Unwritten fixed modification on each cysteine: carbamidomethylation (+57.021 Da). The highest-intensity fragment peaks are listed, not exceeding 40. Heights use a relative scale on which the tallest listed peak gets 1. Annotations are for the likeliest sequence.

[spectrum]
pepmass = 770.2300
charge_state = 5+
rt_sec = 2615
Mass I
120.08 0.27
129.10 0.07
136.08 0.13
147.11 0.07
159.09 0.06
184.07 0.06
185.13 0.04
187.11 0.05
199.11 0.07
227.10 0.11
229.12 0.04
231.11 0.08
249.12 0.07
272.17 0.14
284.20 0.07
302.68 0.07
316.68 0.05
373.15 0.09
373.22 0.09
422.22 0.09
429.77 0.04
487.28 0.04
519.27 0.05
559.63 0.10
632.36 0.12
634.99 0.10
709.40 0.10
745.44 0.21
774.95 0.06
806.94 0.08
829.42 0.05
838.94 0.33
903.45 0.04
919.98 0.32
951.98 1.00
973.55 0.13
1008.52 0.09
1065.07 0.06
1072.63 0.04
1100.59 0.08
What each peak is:
838.94,y14 2+
559.63,y14 3+
903.45,y15 2+
951.98,y16 2+
634.99,y16 3+
1008.52,y17 2+
1065.07,y18 2+
1100.59,y19 2+
422.22,b4
519.27,b5
632.36,b6
316.68,b6 2+
745.44,b7
373.22,b7 2+
429.77,b8 2+
973.55,b9
487.28,b9 2+
1072.63,b10
774.95,b14 2+
806.94,y14-CH4SO 2+
919.98,y16-CH4SO 2+
709.40,b13-H2O 2+
185.13,AL internal
199.11,PE-CO internal
227.10,PE internal
229.12,ID internal
284.20,LVA internal
120.08,imm F
136.08,imm Y
Hits:
1. VHANPLLIDVVTYLVALIPEPSAQQLREIFNM[+15.9949]AR	90%
Modifications: oxidation on M32 | Formula: C175H284N46O49S | Theoretical neutral mass: 3846.0866 Da | Precursor error: +7.0 ppm | Share of listed intensity explained: 83% | Source protein: Apolipoprotein B-100 (APOB, P04114) | Taxon: Homo sapiens | Observed mass: 3846.114 Da | Residues whose order the peaks leave open: V1-N4, V11-L14, P21-R34

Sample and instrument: Sample from Homo sapiens. The sample: material: blood plasma; clinical group: obesity; extract: undepleted plasma digest. The protein sample was treated with trypsin for digestion. The technique used to fragment the peptides was HCD.